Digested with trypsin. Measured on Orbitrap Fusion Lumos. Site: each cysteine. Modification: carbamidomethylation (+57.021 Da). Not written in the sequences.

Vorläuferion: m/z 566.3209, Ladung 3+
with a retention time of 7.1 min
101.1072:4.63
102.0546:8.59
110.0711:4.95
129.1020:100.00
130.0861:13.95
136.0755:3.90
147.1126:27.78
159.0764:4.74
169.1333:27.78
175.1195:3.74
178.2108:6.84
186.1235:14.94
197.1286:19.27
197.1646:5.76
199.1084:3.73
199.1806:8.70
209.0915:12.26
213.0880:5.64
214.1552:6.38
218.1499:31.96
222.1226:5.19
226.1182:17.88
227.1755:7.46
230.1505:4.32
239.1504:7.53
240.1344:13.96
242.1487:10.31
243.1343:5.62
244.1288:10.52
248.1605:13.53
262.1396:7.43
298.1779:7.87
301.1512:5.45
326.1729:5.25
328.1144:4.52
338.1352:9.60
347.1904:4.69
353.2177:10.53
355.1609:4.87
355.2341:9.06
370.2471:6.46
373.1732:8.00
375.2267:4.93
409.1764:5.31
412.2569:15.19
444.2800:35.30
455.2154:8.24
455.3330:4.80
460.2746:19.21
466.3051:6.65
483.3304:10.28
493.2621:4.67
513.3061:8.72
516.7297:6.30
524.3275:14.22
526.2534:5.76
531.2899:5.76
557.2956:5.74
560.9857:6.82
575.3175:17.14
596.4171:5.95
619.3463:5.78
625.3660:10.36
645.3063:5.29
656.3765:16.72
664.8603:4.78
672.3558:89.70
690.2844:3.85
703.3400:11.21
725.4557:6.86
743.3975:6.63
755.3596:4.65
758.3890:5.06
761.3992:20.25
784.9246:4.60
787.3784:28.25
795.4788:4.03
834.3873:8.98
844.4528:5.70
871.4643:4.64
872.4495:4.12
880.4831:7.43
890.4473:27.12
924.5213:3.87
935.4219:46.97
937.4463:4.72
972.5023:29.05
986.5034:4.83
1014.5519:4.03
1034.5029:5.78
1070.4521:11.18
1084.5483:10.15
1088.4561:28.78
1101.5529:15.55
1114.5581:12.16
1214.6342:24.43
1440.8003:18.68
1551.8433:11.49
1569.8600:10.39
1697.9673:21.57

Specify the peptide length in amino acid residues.
15 residues long.

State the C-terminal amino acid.
Lysine, symbol K.

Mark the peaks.
mz,ion
147.1126,y1 +K
218.1499,y2 +A
347.1904,y3 +E
460.2746,y4 +L
672.3558,y6 +PD
787.3784,y7 +D
972.5023,y9 +GK
1101.5529,y10 +E
1214.6342,y11 +L
1440.8003,y13 +LI
784.9246,y14(2+) +Q
370.2471,b3 +KQL
483.3304,b4 +I
596.4171,b5 +L
725.4557,b6 +E
513.3061,b9(2+) +GKD
619.3463,b11(2+) +PD
129.1020,y1-18
130.0861,y1-17
557.2956,y5-18
1551.8433,y14-17
239.1504,b2-18
240.1344,b2-17
353.2177,b3-17
466.3051,b4-17
101.1072,a1
455.3330,a4
301.1512,internal GKD
326.1729,internal PDL
328.1144,internal DPD
355.2341,internal QLI
455.2154,internal PDLE
526.2534,internal PDLEA
102.0546,E immonium

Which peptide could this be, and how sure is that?
- KQLILEGKDPDLEAK	0.99